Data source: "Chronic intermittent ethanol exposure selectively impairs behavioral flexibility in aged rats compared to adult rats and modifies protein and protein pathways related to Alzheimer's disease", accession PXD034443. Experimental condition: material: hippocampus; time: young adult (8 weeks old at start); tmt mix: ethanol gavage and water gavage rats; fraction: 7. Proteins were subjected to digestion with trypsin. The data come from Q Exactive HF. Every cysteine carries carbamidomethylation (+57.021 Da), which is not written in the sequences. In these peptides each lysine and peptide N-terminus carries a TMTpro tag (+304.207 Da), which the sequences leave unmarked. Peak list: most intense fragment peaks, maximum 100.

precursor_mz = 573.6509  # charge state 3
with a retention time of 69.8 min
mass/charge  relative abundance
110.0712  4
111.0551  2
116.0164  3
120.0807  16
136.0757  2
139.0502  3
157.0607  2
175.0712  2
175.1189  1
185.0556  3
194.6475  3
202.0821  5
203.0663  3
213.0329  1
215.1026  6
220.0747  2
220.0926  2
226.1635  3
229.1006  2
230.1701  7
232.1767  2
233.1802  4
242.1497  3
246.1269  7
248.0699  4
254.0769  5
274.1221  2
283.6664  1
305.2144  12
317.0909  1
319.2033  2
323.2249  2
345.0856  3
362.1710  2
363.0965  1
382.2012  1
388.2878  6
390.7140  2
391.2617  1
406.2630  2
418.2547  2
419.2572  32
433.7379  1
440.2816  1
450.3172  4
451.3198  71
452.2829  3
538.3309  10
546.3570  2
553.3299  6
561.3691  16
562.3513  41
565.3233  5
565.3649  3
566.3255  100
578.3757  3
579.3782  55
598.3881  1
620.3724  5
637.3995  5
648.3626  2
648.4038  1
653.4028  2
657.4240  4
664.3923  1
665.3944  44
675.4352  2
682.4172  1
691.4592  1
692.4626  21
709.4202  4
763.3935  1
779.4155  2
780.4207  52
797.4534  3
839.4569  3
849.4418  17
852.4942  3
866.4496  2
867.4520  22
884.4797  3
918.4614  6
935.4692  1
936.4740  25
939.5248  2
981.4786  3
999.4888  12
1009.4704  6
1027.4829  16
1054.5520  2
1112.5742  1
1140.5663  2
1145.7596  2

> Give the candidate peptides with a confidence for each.
1. NFVDSCLQK (almost certain)

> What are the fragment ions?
{"y1": 451.3198, "y1²⁺": 226.1635, "y2": 579.3782, "y3": 692.4626, "y4": 852.4942, "y5": 939.5248, "y6": 1054.5520, "b1": 419.2572, "b2": 566.3255, "b3": 665.3944, "b4": 780.4207, "b5": 867.4520, "b6": 1027.4829, "b7": 1140.5663, "y2-H2O": 561.3691, "y2-NH3": 562.3513, "y3-NH3": 675.4352, "b3-NH3": 648.3626, "b4-NH3": 763.3935, "b5-H2O": 849.4418, "b6-H2O": 1009.4704, "a1": 391.2617, "a2": 538.3309, "a3": 637.3995, "a5": 839.4569, "a6": 999.4888, "a7": 1112.5742, "int. DS-CO": 175.0712, "int. DS-H2O": 185.0556, "int. DS": 203.0663, "int. VD": 215.1026, "int. SC-CO": 220.0747, "int. LQ": 242.1497, "int. CL-CO": 246.1269, "int. SC": 248.0699, "int. CL": 274.1221, "int. DSC-H2O": 345.0856, "int. FVD": 362.1710, "int. DSC": 363.0965, "imm. F": 120.0807, "whole tag": 305.2144}

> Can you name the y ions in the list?
y1, y2, y3, y4, y5 and y6.